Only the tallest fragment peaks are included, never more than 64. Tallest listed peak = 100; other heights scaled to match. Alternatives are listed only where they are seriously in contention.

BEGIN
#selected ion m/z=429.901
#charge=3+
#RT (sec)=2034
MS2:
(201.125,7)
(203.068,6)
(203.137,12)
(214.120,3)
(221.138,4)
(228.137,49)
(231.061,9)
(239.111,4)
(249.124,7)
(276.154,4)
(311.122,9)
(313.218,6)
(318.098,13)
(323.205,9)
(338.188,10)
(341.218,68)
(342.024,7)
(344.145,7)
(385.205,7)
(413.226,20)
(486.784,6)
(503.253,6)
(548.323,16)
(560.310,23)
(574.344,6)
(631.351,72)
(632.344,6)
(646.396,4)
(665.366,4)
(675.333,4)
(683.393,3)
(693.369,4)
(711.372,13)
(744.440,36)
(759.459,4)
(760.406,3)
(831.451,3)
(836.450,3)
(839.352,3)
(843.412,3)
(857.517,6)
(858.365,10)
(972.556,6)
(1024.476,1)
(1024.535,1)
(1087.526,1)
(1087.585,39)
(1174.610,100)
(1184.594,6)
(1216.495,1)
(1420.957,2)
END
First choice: LSDDIIAEQRK
Posterior probability: 99%
Runners-up: none close
Explained intensity: 50% | Bonds covered: 7 of 10 | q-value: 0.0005 | Precursor neutral mass: 1286.681 Da
What each peak is:
b2	201.13
internal SD	203.07
internal DD	231.06
internal SDD	318.10
internal DDI	344.15
y8²⁺	486.78
y4	560.31
y5	631.35
y6	744.44
y7	857.52
y8	972.56
y9	1087.59
y10	1174.61

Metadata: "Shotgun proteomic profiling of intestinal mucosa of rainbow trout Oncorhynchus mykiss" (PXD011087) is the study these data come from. Organism(s): Oncorhynchus mykiss. Experimental condition: material: posterior intestinal mucosa; treatment: Yersinia ruckeri biotype 2 (A7959-11) bath exposure; time: 3 days post exposure; extract: FASP tryptic digest. Digestion: trypsin. Analysis was carried out on TripleTOF 5600.